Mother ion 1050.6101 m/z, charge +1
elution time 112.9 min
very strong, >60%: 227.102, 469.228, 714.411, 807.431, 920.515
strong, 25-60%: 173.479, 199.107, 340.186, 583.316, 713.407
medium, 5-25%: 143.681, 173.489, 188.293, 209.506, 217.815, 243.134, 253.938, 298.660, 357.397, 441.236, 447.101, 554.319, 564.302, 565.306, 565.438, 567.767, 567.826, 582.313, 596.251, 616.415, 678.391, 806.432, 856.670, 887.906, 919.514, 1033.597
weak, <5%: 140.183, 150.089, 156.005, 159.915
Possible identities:
* (pyro)-QLIPELELL	0.50
* GHRNVLELI	0.40
Interpreted peaks under the best match:
* 564.302 = b5
* 713.407 = y6
* 806.432 = b7
* 919.514 = b8
* 1033.597 = precursor-NH3

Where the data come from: Sample organism: Homo sapiens. Sample details: run type: fraction series; strain: SK-N-MC expressing HLA-A*02:01; material: cells; health: Ewing sarcoma; treatment: interferon gamma; dose: 100 IU/mL; time: 24 h; extract: HLA class I peptides (bb7.2 immunoprecipitation); fraction: 5. The peptides under study were measured in the absence of a protease digestion step. Acquisition details: instrument Orbitrap Fusion, fragmentation HCD.